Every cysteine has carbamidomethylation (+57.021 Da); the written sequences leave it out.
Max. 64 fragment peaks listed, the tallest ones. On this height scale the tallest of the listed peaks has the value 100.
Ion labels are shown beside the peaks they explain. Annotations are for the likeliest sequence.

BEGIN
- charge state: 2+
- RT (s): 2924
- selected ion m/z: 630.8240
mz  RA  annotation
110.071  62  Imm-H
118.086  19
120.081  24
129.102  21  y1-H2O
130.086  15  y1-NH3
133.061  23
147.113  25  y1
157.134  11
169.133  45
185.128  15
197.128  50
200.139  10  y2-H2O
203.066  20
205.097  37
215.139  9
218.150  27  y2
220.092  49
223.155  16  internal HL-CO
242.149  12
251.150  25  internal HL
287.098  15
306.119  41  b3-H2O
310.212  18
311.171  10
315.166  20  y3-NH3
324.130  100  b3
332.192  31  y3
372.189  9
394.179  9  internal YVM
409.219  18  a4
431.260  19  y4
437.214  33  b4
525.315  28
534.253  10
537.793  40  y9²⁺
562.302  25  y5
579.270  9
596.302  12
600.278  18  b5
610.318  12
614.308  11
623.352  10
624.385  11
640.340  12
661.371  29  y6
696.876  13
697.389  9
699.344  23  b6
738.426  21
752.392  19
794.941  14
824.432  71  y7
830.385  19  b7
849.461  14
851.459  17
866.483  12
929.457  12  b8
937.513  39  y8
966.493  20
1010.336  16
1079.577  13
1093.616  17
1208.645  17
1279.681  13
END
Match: GEHLYVMVNAK (very high)
Modified residues: none; Molecular formula: C56H89N15O16S; Calculated monoisotopic mass: 1259.6332 Da; Error: +0.2 ppm; Backbone bonds with an ion: 9 of 10; Observed mass: 1259.633 Da; Residues the ladder does not order: G1-E2

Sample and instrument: In terms of species, the sample is from Homo sapiens. The spectra were recorded with HCD fragmentation.